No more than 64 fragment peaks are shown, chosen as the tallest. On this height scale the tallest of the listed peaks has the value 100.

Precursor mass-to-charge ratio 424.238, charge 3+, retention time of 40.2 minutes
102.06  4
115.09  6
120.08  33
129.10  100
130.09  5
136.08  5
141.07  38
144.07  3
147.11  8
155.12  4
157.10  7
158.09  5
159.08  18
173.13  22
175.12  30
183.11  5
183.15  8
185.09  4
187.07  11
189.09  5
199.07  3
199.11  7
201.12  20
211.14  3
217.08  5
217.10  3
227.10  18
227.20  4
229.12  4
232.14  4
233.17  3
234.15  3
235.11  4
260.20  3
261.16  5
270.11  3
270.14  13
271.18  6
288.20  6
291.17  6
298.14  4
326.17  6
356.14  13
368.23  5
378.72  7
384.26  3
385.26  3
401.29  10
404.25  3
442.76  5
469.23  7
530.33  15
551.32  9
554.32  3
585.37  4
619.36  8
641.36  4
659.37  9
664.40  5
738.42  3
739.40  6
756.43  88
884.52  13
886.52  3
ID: ADTVKPEELLR
Reliability: almost certain
Also possible: n/a
Mods: none; Elemental formula: C55H95N15O19; Explained intensity: 39%; Bonds covered: 8 of 10; Observed mass: 1269.692 Da
Matched peaks: 756.43 y6 | 175.12 y1 | 159.08 a2 | 530.33 y4 | 884.52 y7 | 356.14 PEE internal | 187.07 b2 | 401.29 y3 | 659.37 y5 | 378.72 y6²⁺ | 469.23 PEEL internal | 288.20 y2 | 739.40 y6-NH3 | 271.18 y2-NH3 | 158.09 y1-NH3 | 442.76 y7²⁺ | 641.36 y5-H2O | 102.06 imm(E) | 384.26 y3-NH3 | 738.42 y6-H2O

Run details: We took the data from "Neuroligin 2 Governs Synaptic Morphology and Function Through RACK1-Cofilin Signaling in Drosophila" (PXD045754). The biological material was derived from Drosophila melanogaster. Conditions of this sample: extract: affinity pull-down. Enzyme: trypsin. Run on Q Exactive, fragmented with HCD.